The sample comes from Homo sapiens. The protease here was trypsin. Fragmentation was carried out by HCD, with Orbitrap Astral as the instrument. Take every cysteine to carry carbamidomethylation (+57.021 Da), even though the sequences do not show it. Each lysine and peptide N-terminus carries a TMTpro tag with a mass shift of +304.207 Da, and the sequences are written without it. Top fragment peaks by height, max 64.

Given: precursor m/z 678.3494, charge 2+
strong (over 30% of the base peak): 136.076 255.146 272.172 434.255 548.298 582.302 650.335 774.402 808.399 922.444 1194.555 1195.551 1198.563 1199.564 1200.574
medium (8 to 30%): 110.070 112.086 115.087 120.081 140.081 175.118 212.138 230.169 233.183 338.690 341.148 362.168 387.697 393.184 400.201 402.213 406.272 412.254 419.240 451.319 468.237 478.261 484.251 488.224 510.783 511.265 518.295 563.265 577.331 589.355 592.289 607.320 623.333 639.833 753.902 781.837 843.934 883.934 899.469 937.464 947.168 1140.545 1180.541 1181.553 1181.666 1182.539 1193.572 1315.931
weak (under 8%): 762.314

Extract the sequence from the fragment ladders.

The neutral mass is 1354.684 Da for the 2+ precursor at m/z 678.3494.

y series, read from the C-terminus, starting from water plus a proton (19.018):
y1 175.118: +156.100 = R
y2 272.172: +97.054 = P
y3 419.240: +147.068 = F
y4 582.302: +163.062 = Y
y6 808.399: +226.097 = a gap (could be E + P, in either order)
y7 922.444: +114.045 = N
MH+ minus the last y ion: 433.25 = E with the terminal +304.21

The b ladder begins at 1.007 (a proton) and is read from the N-terminus:
b1 434.255: +433.248 = E with the terminal +304.21
b2 548.298: +114.043 = N
b4 774.402: +226.104 = a gap (could be E + P, in either order)
b5 937.464: +163.062 = Y
Between the last b ion and the whole peptide (MH+ - H2O): 400.22 = a gap (residues unknown)

Sequence with mass gaps: EN<226.104>YFPR.

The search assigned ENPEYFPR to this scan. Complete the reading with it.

PE accounts for the 226.104 gap (calc. 226.095).
The whole peptide comes to 1354.684 Da, against 1354.684 measured.

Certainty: secure, 99%
Annotation:
y4: 582.302
y7: 922.444
y6: 808.399
b1: 434.255
y2-NH3: 255.146
b4: 774.402
y2: 272.172
b2: 548.298
immonium Y: 136.076
immonium F: 120.081
b5: 937.464
y1: 175.118
immonium R-NH3: 112.086
y3-NH3: 402.213
y3: 419.240
int NPE: 341.148